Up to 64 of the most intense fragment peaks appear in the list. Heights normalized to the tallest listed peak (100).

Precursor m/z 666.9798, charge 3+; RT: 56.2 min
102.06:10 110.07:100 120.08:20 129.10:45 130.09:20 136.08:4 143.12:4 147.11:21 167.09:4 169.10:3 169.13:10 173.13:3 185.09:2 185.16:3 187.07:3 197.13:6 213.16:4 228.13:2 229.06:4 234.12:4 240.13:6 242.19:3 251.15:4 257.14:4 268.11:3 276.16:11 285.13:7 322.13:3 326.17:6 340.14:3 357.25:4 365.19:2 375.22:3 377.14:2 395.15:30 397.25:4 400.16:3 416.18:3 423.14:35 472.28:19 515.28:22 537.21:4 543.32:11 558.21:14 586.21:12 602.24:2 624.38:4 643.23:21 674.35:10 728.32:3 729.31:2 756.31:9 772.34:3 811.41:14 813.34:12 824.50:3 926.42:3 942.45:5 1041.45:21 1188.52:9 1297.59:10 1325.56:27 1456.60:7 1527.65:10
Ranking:
1. MN(-17.03)GHYGLGIDFHMAPVEK: 0.70
Measured neutral mass: 1997.918 Da
Marked peaks: 110.07 is H immonium; 129.10 is y1-H2O; 423.14 is b4; 395.15 is a4; 1325.56 is b12; 643.23 is b6; 147.11 is y1; 1041.45 is b10; 130.09 is y1-NH3; 120.08 is F immonium; 472.28 is y4; 811.41 is y7; 558.21 is a5; 813.34 is b8; 586.21 is b5; 543.32 is y5; 276.16 is y2; 674.35 is y6; 169.13 is internal PV-CO; 1527.65 is b14; 102.06 is E immonium; 756.31 is b7; 1188.52 is b11; 285.13 is internal FH; 1456.60 is b13; 326.17 is internal PVE; 197.13 is internal PV; 136.08 is Y immonium; 229.06 is b2; 257.14 is internal FH-CO; 728.32 is a7; 416.18 is internal FHM; 926.42 is b9; 340.14 is internal HMA; 169.10 is internal AP; 375.22 is y3; 400.16 is internal DFH; 228.13 is internal GLG

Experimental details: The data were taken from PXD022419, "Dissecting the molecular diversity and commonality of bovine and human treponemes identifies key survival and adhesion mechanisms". The peptides come from proteins digested with trypsin. The peptides were measured on Q Exactive.